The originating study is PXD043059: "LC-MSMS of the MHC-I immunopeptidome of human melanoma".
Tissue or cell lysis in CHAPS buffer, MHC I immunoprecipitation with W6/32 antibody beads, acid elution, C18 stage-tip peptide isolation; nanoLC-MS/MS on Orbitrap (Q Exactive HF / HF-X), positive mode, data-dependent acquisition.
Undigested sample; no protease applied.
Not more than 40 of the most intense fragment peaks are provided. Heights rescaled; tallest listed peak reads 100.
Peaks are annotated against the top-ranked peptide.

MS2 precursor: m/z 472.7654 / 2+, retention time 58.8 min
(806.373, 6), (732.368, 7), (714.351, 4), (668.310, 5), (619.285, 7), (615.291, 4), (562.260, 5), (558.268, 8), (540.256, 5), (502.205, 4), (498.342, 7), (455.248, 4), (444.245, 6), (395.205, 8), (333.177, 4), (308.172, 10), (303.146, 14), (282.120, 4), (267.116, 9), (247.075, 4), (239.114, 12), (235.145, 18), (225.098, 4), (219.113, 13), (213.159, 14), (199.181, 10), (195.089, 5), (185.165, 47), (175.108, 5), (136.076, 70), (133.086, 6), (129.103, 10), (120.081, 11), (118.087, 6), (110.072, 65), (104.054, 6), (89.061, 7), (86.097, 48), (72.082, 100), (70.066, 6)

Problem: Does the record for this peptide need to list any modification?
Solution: No, there is none to report.

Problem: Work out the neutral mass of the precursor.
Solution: The m/z less the proton mass (1.00728), all multiplied by 2, is 943.516 Da.

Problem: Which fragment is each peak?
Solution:
m/z 118.087: y1
m/z 175.108: y2
m/z 562.260: y5
m/z 619.285: y6
m/z 732.368: y7
m/z 213.159: b2
m/z 714.351: y7-H2O
m/z 185.165: a2
m/z 195.089: int(GH)
m/z 225.098: int(HS)
m/z 282.120: int(GHS)
m/z 308.172: int(IGH)
m/z 395.205: int(IGHS)
m/z 72.082: immonium V
m/z 86.097: immonium L/I
m/z 110.072: immonium H
m/z 136.076: immonium Y

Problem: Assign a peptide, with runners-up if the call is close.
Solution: VLIGHSYGV (98%)

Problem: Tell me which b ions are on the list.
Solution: b2.

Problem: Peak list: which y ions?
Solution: y1, y2, y5, y6 and y7.

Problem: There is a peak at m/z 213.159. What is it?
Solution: m/z 213.159 represents b2, namely the first 2 residues (VL), charge 1+.